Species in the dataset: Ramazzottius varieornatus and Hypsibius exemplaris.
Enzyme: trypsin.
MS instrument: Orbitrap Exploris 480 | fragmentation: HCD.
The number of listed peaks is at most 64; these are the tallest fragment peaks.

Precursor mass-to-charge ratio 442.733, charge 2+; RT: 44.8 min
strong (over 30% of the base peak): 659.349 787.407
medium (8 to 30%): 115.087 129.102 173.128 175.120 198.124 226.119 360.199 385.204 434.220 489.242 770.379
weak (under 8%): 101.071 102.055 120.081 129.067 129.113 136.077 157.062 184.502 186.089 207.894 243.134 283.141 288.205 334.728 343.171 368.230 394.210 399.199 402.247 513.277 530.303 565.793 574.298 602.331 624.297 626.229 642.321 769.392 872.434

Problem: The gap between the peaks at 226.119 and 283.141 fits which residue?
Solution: The spacing of 57.022 matches glycine (G), whose residue mass is 57.021.

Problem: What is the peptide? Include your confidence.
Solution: PQGLEGQR - 99%

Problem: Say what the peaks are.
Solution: 101.071: imm(Q); 102.055: imm(E); 129.113: imm(R); 175.120: y1; 186.089: internal-QG; 198.124: a2; 226.119: b2; 243.134: internal-LE; 283.141: b3; 343.171: y3-NH3; 360.199: y3; 385.204: y7-H2O^2; 394.210: y7^2; 434.220: precursor-NH3^2; 489.242: y4; 602.331: y5; 642.321: y6-NH3; 659.349: y6; 769.392: y7-H2O; 770.379: y7-NH3; 787.407: y7

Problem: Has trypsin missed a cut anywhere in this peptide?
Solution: None were missed.

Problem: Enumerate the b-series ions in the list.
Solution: b2 and b3.

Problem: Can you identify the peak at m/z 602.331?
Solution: The peak at m/z 602.331 is the ion y5, which here means the last 5 residues (LEGQR), charge 1+.

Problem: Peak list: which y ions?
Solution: y1, y3, y4, y5, y6 and y7.